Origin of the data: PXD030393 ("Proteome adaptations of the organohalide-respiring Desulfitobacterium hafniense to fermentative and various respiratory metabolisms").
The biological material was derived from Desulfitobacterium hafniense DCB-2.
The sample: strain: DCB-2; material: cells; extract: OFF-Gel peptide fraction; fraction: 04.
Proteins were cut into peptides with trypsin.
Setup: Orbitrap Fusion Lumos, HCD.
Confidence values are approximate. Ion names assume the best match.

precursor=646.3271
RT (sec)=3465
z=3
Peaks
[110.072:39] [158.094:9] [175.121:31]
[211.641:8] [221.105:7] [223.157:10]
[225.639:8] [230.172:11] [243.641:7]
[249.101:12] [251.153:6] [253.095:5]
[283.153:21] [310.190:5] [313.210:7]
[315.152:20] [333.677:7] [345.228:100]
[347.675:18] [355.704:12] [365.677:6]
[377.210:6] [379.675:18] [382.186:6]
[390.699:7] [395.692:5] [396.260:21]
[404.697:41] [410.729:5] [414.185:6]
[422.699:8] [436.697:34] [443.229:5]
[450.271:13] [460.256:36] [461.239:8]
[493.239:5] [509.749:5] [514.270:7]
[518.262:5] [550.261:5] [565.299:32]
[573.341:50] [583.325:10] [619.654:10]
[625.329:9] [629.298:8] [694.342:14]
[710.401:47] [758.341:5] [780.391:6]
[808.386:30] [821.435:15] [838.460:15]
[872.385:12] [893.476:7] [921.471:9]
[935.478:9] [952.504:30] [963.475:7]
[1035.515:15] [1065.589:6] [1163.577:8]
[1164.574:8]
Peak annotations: 175.121 [y1 +R], 345.228 [y3 +GL], 460.256 [y4 +D], 573.341 [y5 +I], 710.401 [y6 +H], 355.704 [y6^2], 838.460 [y7 +Q], 952.504 [y8 +N], 1065.589 [y9 +L], 377.210 [b1 +[TMT6plex]-M[Oxidation]], 514.270 [b2 +H], 629.298 [b3 +D], 315.152 [b3^2], 758.341 [b4 +E], 379.675 [b4^2], 872.385 [b5 +N], 436.697 [b5^2], 493.239 [b6^2 +L], 550.261 [b7^2 +N], 158.094 [y1-NH3], 443.229 [y4-NH3], 821.435 [y7-NH3], 410.729 [y7-H2O^2], 935.478 [y8-NH3], 450.271 [b2-CH4SO], 565.299 [b3-CH4SO], 694.342 [b4-CH4SO], 808.386 [b5-CH4SO], 921.471 [b6-CH4SO], 1035.515 [b7-CH4SO], 1163.577 [b8-CH4SO], 223.157 [internal HI-CO], 251.153 [internal HI], 253.095 [internal HD], 110.072 [immonium H], 230.172 [cleaved tag], 1164.574 [b8-CH4SO iso1]
Matches:
- [TMT6plex]-M[Oxidation]HDENLNQHIDGLR (99%)
Calculated mass: 1935.9424 Da
Intensity explained: 72%
Cleavages seen: 12 of 13
From protein: Dipeptidase (Dhaf_2770, B8FX75)
Residues: 1-14
Observed mass: 1935.959 Da